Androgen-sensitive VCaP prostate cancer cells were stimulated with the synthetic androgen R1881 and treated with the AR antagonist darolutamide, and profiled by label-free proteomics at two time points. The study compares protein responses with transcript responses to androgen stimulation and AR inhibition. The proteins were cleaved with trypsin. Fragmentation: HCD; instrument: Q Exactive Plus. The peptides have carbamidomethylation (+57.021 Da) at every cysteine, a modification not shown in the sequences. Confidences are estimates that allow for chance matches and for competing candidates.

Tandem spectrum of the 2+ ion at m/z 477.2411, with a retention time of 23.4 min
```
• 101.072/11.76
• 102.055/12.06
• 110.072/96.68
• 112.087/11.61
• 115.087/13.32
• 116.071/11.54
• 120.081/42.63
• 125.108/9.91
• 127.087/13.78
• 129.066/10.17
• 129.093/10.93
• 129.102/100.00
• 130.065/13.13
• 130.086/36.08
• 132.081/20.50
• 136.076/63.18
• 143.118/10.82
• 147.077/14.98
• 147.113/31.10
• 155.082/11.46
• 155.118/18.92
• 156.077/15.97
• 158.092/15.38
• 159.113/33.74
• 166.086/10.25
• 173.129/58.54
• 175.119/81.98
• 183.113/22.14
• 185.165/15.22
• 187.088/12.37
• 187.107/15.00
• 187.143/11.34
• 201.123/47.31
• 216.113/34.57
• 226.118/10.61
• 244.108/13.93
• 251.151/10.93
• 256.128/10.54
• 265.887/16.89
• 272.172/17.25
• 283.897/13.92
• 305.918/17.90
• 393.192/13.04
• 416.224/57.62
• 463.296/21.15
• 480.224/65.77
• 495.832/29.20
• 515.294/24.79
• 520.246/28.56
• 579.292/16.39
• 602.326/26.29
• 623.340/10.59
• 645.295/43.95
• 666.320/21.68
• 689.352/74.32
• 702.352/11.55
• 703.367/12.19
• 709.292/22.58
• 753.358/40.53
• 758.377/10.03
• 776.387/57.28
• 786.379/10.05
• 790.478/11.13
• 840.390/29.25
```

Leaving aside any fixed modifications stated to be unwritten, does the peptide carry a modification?
Yes. To be listed: oxidation on M8.

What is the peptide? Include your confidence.
LSSSVSAM[Oxidation]R, very high, 99%

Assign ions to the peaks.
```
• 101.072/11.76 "unassigned"
• 102.055/12.06 "unassigned"
• 110.072/96.68 "unassigned"
• 112.087/11.61 "imm R-NH3"
• 115.087/13.32 "unassigned"
• 116.071/11.54 "unassigned"
• 120.081/42.63 "unassigned"
• 125.108/9.91 "unassigned"
• 127.087/13.78 "unassigned"
• 129.066/10.17 "unassigned"
• 129.093/10.93 "unassigned"
• 129.102/100.00 "unassigned"
• 130.065/13.13 "unassigned"
• 130.086/36.08 "unassigned"
• 132.081/20.50 "unassigned"
• 136.076/63.18 "unassigned"
• 143.118/10.82 "unassigned"
• 147.077/14.98 "unassigned"
• 147.113/31.10 "unassigned"
• 155.082/11.46 "unassigned"
• 155.118/18.92 "unassigned"
• 156.077/15.97 "unassigned"
• 158.092/15.38 "y1-NH3+"
• 159.113/33.74 "unassigned"
• 166.086/10.25 "unassigned"
• 173.129/58.54 "a2+"
• 175.119/81.98 "y1+"
• 183.113/22.14 "b2-H2O+"
• 185.165/15.22 "unassigned"
• 187.088/12.37 "unassigned"
• 187.107/15.00 "unassigned"
• 187.143/11.34 "unassigned"
• 201.123/47.31 "b2+"
• 216.113/34.57 "unassigned"
• 226.118/10.61 "unassigned"
• 244.108/13.93 "unassigned"
• 251.151/10.93 "unassigned"
• 256.128/10.54 "unassigned"
• 265.887/16.89 "unassigned"
• 272.172/17.25 "unassigned"
• 283.897/13.92 "unassigned"
• 305.918/17.90 "unassigned"
• 393.192/13.04 "y3+"
• 416.224/57.62 "y4-CH4SO+"
• 463.296/21.15 "unassigned"
• 480.224/65.77 "y4+"
• 495.832/29.20 "unassigned"
• 515.294/24.79 "y5-CH4SO+"
• 520.246/28.56 "unassigned"
• 579.292/16.39 "y5+"
• 602.326/26.29 "y6-CH4SO+"
• 623.340/10.59 "unassigned"
• 645.295/43.95 "unassigned"
• 666.320/21.68 "y6+"
• 689.352/74.32 "unassigned"
• 702.352/11.55 "unassigned"
• 703.367/12.19 "unassigned"
• 709.292/22.58 "unassigned"
• 753.358/40.53 "y7+"
• 758.377/10.03 "unassigned"
• 776.387/57.28 "y8-CH4SO+"
• 786.379/10.05 "unassigned"
• 790.478/11.13 "unassigned"
• 840.390/29.25 "y8+"
```

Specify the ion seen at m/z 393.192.
That's y3+ at m/z 393.192, in other words the last 3 residues (AMR), charge 1+.

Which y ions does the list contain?
y1, y3, y4, y5, y6, y7 and y8.

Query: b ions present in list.
b2.